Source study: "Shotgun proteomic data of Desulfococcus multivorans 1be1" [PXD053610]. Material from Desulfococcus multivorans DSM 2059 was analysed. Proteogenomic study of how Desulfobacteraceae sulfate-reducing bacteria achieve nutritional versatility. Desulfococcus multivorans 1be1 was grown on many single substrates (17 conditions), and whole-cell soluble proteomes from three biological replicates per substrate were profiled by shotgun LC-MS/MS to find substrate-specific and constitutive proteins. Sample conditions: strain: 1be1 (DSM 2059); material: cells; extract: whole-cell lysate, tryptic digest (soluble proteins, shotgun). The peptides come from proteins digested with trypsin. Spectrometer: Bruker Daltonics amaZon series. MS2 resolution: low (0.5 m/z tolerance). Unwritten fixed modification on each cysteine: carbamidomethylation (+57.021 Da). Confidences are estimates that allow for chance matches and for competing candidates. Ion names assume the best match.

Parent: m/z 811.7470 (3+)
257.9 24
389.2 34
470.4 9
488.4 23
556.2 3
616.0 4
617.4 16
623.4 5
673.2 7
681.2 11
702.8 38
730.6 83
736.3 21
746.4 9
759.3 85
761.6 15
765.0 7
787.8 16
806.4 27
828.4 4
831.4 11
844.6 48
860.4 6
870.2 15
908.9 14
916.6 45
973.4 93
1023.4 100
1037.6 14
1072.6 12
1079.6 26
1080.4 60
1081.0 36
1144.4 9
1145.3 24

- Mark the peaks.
  y3 +LEK = 389.2 | y4 +V = 488.4 | y5 +E = 617.4 | y6 +E = 746.4 | y8 +GI = 916.6 | y10 +VG = 1072.6 | b10^2+ = 616.0 | b11^2+ +M = 681.2 | b12^2+ +V = 730.6 | b13^2+ +G = 759.3 | b14^2+ +G = 787.8 | b15^2+ +I = 844.6 | b16^2+ +E = 908.9 | b18^2+ +EV = 1023.4 | b19^2+ +L = 1079.6 | b20^2+ +E = 1144.4 | y4-H2O = 470.4 | b7-H2O = 831.4 | b17^2+ or y9 = 973.4

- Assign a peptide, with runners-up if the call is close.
    HDEIPEQAFYMVGGIEEVLEK	confident